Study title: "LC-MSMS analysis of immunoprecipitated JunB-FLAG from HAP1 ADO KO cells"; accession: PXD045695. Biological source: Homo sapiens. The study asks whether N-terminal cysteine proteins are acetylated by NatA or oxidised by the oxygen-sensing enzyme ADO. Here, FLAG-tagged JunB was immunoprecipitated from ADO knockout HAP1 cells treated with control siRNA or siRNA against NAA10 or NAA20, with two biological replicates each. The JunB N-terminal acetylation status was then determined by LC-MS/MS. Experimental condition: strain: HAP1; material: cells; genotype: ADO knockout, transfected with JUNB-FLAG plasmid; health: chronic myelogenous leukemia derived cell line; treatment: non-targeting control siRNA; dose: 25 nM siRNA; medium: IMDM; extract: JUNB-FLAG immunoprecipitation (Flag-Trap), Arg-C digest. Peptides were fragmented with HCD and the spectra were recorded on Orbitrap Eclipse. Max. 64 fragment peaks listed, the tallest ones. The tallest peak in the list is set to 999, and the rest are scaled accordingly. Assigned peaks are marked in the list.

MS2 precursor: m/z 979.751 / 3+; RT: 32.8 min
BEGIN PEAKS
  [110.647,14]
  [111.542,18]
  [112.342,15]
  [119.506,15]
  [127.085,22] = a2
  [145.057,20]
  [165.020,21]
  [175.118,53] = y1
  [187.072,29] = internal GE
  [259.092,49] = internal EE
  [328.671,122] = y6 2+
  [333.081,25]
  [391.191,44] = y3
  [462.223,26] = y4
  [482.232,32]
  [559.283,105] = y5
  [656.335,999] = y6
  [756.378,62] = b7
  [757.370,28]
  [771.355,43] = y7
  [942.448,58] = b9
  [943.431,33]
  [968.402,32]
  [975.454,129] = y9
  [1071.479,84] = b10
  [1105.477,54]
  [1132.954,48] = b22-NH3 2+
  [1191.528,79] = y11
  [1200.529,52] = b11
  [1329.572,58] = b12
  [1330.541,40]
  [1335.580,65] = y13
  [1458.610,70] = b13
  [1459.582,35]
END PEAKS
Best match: GPPRNYAGEEEEEGSGSSEGFDPPATDR (0.99)
Modifications: none
Molecular formula: C121H177N35O51
Theoretical neutral mass: 2936.2333 Da
Explained intensity: 85%
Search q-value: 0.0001
Protein's organism: Homo sapiens
Stretches of unproven order: G1-A7, G8-E9, G14-S15, G16-S17, S18-E19, G20-F21, T26-D27